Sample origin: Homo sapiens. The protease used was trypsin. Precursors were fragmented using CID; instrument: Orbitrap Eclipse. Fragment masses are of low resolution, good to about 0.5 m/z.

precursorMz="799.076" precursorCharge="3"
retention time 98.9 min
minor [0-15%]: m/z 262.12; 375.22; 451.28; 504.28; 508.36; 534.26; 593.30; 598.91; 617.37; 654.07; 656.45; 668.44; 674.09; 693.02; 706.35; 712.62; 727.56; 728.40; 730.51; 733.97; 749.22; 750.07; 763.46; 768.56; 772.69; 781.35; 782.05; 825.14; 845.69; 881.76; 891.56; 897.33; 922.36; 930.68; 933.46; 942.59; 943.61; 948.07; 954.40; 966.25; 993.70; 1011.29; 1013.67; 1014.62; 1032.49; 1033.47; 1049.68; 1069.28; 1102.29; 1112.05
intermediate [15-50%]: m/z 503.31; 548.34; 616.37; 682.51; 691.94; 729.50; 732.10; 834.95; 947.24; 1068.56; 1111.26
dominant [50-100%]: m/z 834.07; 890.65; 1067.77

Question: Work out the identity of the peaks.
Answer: 1067.77 -> b17 2+ | 834.07 -> b13 2+ | 890.65 -> b14 2+ | 947.24 -> b15 2+ | 1111.26 -> b18 2+ | 503.31 -> y4 | 616.37 -> y5 | 691.94 -> b10 2+ | 729.50 -> y6 | 727.56 -> b11 2+ | 1011.29 -> b16 2+ | 375.22 -> y3 | 942.59 -> y8 | 262.12 -> y2 | 730.51 -> y6 13C | 1013.67 -> y9 | 954.40 -> b6 | 617.37 -> y5 13C | 504.28 -> y4 13C | 943.61 -> y8 13C | 897.33 -> b5 | 1014.62 -> y9 13C

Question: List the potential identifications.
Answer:
#1 (tmtpro)-SC(cam)SEEGLEDAANVLLQLSR (confidence 99%)

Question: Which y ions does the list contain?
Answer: y2, y3, y4, y5, y6, y8 and y9.

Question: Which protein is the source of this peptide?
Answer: E3 ubiquitin-protein ligase HUWE1 (HUWE1, Q7Z6Z7), residues 3592 to 3610.

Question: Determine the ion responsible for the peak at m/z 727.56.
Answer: The ion b11 2+ gives the peak at m/z 727.56; it corresponds to the first 11 residues (SCSEEGLEDAA), charge 2+.

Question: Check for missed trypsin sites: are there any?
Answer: Zero missed sites.